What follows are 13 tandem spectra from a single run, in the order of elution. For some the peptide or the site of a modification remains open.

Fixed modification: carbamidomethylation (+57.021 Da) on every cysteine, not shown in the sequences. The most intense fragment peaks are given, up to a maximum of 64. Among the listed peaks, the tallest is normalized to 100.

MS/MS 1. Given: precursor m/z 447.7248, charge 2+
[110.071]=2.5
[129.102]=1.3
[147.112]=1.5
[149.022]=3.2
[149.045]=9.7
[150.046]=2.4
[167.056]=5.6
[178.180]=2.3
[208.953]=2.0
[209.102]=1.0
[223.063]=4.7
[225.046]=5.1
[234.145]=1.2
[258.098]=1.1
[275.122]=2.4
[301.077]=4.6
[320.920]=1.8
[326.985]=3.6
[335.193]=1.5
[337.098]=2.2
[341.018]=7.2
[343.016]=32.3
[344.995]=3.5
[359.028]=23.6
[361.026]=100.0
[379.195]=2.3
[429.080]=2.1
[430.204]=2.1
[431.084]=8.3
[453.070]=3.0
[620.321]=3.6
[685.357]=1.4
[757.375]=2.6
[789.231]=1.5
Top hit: HHGIDTSK (0.90)
Annotation:
immonium H 110.071
y1-H2O 129.102
y1 147.112
y2 234.145
b2 275.122
y3 335.193
y7^2 379.195
y6 620.321
y7 757.375

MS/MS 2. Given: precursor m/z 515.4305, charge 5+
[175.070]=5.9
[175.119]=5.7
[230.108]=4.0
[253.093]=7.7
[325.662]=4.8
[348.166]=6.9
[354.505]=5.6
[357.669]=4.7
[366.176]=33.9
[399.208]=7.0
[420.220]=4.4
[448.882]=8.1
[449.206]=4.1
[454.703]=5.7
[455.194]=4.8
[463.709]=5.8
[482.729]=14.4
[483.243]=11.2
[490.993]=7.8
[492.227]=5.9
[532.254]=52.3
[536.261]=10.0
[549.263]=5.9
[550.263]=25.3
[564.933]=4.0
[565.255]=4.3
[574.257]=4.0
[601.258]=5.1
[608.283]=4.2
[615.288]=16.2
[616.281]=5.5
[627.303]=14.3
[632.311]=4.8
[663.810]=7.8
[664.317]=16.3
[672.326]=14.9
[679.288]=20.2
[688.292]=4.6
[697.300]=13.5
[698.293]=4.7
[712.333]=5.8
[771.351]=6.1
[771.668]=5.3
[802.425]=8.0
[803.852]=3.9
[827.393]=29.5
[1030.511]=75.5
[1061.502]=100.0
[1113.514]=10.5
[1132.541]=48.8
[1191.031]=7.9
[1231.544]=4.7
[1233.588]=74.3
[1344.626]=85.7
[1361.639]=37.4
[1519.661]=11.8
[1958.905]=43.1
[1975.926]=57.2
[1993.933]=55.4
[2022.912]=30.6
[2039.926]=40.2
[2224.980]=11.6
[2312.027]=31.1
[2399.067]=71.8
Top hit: SSSSYRPTTSGSGSHSSAHYETGSR (0.99)
Annotation:
b2 175.070
y1 175.119
y4 420.220
y5 549.263
y11^2 616.281
y13-H2O^2 679.288
y13^2 688.292
y6 712.333
y22^3 771.351
y16^2 803.852
y23-H2O^2 1191.031
y11 1231.544
y15 1519.661
y21 2224.980
b23 2312.027
y23 2399.067
Further peaks fit a co-eluting peptide: HDLPSM(ox)QTAPHYQHSHR (4+, m/z 515.24): b2 253.093, b3 366.176, y3 399.208, b5 550.263, b6 697.300, y6 827.393, y8 1061.502, y9 1132.541, y10 1233.588, y11 1361.639

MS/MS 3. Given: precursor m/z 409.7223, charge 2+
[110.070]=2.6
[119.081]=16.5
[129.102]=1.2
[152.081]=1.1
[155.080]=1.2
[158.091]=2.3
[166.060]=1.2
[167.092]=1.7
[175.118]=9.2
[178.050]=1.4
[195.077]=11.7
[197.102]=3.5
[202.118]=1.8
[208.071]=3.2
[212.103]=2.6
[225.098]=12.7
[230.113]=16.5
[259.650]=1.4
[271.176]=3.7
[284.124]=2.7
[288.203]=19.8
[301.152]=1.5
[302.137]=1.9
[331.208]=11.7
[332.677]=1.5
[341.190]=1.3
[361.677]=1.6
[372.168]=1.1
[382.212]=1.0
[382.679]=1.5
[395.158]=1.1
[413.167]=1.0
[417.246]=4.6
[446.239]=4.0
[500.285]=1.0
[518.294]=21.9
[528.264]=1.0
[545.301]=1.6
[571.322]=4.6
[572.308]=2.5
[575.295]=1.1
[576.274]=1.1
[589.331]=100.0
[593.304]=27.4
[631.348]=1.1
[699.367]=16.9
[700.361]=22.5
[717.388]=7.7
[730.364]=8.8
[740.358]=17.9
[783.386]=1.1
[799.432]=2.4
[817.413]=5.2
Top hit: TQATELR (0.99)
Annotation:
y1-NH3 158.091
y1 175.118
a2 202.118
b2-H2O 212.103
b2 230.113
y4^2 259.650
y2-NH3 271.176
b3-NH3 284.124
y2 288.203
b3 301.152
internal-ATE 302.137
y3 417.246
y4-H2O 500.285
y4 518.294
y5-H2O 571.322
y5-NH3 572.308
y5 589.331
y6-NH3 700.361
y6 717.388
Further peaks fit a co-eluting peptide: SHFDGVR (2+, m/z 409.20): b2 225.098, y3 331.208, b3 372.168, y4 446.239, y5 593.304, y6 730.364

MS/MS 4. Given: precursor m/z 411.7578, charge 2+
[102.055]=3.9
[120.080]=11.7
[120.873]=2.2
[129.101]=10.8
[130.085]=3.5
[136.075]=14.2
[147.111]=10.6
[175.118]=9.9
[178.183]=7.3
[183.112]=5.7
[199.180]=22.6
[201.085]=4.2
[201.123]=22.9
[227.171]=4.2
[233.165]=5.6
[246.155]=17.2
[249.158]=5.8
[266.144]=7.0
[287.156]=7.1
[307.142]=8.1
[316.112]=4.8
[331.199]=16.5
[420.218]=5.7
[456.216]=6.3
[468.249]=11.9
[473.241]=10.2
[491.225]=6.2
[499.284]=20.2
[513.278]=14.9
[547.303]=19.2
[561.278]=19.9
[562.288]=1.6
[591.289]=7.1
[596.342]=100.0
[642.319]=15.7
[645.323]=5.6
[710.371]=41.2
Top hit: IIPPAPSK (0.90)
Annotation:
y1-H2O 129.101
y1-NH3 130.085
y1 147.111
a2 199.180
b2 227.171
y3 331.199
y5 499.284
y6 596.342

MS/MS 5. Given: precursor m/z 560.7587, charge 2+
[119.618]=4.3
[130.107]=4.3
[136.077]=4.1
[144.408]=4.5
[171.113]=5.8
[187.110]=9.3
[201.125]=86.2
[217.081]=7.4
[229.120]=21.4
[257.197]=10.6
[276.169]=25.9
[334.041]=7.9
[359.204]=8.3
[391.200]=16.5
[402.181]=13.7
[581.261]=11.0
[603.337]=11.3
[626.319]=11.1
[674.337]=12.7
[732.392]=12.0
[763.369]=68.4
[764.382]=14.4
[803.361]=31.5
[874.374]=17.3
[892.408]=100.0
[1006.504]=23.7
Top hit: DIEGSDIDTR (0.90)
Annotation:
a2 201.125
b2 229.120
y2 276.169
y3 391.200
y7 763.369
y8 892.408

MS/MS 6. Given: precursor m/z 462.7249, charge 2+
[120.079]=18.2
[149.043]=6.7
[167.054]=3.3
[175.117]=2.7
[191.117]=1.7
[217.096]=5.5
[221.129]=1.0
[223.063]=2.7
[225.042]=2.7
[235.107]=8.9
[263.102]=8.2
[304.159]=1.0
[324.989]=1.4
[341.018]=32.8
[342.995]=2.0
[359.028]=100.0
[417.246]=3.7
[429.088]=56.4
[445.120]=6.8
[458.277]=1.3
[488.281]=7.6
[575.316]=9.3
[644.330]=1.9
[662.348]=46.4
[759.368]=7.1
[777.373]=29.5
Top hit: FDSSALER (0.99)
Annotation:
immonium F 120.079
y1 175.117
a2 235.107
b2 263.102
y2 304.159
y3 417.246
y4 488.281
y5 575.316
y6-H2O 644.330
y6 662.348
y7-H2O 759.368
y7 777.373

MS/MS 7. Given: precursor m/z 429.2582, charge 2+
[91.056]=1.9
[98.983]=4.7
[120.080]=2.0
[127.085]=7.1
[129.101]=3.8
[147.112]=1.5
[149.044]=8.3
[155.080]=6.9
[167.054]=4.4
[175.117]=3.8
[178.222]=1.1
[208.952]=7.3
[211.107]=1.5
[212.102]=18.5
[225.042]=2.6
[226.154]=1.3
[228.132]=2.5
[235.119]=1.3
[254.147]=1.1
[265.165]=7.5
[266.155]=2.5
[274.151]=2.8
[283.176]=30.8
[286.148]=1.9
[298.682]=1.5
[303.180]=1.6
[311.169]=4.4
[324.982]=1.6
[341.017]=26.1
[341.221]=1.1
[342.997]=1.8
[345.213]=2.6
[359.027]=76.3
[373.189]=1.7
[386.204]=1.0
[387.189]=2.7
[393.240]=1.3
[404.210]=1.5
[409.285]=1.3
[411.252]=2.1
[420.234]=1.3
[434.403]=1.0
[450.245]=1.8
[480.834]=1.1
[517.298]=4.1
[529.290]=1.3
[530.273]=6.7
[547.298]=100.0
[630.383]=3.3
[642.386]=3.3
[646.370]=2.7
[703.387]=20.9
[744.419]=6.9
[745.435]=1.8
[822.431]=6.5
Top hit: INLLQEK (0.60); else INIIQEK (0.25); else INILQEK (0.05)
These differ only by I and L, which have the same mass.
Annotation for the leading candidate:
y1-H2O 129.101
y1 147.112
b2-NH3 211.107
b2 228.132
b3 341.221
y3-H2O 386.204
y3-NH3 387.189
y3 404.210
y4 517.298
y5 630.383
y6 744.419

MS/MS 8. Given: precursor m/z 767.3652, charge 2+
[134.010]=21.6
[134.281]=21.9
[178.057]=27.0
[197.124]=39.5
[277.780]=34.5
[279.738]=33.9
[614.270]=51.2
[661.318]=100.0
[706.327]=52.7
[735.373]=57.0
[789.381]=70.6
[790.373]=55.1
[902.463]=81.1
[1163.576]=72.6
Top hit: ELQNM(ox)LQEDELR (0.90)
Annotation:
b5-H2O 614.270
y5 661.318
y6 789.381
y7 902.463

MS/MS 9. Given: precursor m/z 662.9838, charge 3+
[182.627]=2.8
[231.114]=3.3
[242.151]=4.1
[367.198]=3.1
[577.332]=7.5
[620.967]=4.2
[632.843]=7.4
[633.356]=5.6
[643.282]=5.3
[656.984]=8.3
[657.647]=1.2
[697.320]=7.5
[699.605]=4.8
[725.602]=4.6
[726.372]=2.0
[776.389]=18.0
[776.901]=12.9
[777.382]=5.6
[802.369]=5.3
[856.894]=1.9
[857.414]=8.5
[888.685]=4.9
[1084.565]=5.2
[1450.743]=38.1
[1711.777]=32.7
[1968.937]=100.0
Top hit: QFCTGEYRPDGVPIGYK (0.90)
Annotation:
y3 367.198
y5 577.332
y11^2 632.843
parent-H2O^3 656.984
y14^2 776.389
b14-NH3^2 802.369
y10-NH3 1084.565
y13 1450.743
y15 1711.777

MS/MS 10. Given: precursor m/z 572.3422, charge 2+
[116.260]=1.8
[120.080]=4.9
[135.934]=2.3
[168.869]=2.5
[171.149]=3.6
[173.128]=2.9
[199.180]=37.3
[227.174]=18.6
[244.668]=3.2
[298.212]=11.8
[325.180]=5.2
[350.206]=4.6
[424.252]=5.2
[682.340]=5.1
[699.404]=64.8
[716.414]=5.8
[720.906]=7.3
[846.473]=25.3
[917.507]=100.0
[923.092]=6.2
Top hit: LIAFPQVVEK (0.90)
Annotation:
immonium F 120.080
a2 199.180
b2 227.174
b3 298.212
y6^2 350.206
internal-PQVV 424.252
y6 699.404
y7 846.473
y8 917.507

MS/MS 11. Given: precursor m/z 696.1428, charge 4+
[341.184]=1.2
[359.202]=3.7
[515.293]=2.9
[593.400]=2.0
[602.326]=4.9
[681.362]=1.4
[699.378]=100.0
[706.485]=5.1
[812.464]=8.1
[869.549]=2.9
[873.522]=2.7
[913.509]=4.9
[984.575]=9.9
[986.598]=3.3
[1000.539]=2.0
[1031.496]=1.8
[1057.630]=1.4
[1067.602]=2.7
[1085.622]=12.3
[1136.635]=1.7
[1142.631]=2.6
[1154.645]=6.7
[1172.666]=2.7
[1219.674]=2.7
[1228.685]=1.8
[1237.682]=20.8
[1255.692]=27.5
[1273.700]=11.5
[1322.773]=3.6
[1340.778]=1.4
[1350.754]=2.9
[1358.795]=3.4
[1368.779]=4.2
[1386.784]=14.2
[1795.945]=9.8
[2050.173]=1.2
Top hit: IPIIHGELIPNQLALKPTESVADGQK (0.60)
Annotation:
b8 873.522
b9 986.598
y10 1031.496
y17 1795.945

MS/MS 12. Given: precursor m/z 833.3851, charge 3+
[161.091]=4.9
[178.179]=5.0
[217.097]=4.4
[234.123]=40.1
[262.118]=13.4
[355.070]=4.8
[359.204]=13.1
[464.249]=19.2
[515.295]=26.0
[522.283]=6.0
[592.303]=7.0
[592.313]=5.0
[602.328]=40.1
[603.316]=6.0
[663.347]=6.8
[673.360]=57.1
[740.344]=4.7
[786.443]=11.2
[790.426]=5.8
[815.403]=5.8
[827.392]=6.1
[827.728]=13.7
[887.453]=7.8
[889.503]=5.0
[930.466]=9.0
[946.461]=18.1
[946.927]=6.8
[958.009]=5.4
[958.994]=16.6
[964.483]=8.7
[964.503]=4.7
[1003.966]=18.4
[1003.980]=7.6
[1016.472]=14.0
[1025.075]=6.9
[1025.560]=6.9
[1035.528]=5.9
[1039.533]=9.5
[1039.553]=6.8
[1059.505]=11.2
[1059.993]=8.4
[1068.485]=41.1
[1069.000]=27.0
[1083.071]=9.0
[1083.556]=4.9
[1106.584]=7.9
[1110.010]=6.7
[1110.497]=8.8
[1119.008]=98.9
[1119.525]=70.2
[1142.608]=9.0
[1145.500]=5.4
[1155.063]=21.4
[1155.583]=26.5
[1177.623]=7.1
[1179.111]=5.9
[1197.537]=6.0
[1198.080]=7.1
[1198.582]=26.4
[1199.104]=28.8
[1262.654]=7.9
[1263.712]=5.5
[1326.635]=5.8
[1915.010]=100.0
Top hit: NFTEDFDDEKLKEFFEPYGK (0.90)
Annotation:
a2 234.123
b2 262.118
y4 464.249
y13^2 815.403
parent-H2O^3 827.392
parent-H2O^3+i 827.728
y15^2 946.461
y16^2 1003.966
y8 1016.472
y17-H2O^2 1059.505
y17-NH3^2 1059.993
y17^2 1068.485
y18-H2O^2 1110.010
y18-NH3^2 1110.497
y18^2 1119.008

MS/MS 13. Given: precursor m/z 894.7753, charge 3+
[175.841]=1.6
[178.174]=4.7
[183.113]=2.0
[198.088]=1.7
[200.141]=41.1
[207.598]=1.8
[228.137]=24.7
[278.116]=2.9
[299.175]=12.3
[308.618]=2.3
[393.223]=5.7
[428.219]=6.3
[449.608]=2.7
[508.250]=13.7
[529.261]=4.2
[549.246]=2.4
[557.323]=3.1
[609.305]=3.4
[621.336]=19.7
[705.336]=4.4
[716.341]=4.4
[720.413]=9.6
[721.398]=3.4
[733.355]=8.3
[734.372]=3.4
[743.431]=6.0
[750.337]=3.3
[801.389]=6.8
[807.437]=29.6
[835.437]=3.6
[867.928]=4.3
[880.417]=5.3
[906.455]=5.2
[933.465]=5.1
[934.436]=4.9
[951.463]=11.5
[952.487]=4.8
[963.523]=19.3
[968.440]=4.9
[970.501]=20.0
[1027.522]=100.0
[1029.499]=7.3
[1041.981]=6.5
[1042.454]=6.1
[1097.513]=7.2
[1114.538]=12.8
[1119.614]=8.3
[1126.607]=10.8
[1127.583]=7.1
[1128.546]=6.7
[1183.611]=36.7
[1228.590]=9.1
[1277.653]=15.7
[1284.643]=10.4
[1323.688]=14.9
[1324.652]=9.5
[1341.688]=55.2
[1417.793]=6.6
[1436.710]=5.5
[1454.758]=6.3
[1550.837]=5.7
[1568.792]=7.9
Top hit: NIAETGFFAYNLGTGVGYSVLDM(ox)VK (0.99)
Annotation:
a2 200.141
b2 228.137
internal-YN 278.116
b3 299.175
y3 393.223
b4 428.219
y4 508.250
b5 529.261
y5 621.336
b7-NH3 716.341
y6 720.413
b7 733.355
y7 807.437
b8 880.417
b9-H2O 933.465
b9-NH3 934.436
b9 951.463
y8-H2O 952.487
y9-CH4SO 963.523
y8 970.501
y9 1027.522
b10-NH3 1097.513
b10 1114.538
y11-CH4SO 1119.614
y10 1126.607
y11 1183.611
b11 1228.590
y12 1284.643
y13-H2O 1323.688
y13-NH3 1324.652
y13 1341.688
y14 1454.758
y15 1568.792

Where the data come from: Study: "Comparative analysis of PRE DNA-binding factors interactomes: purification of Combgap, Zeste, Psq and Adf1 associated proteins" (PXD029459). In terms of species, the sample is from Drosophila melanogaster. Affinity purification coupled to mass spectrometry was used to identify proteins associated with four Polycomb Response Element DNA-binding factors (Combgap, Psq, Zeste and Adf1) in Drosophila. Nuclear extracts from S2 cells were immunoprecipitated with polyclonal antibodies against each factor or with non-immune rabbit IgG as a control, each in triplicate. The sample: strain: S2 cells; material: nuclear extract; extract: immunoprecipitation eluate. For digestion, trypsin was used. Data were collected on Orbitrap Fusion Lumos.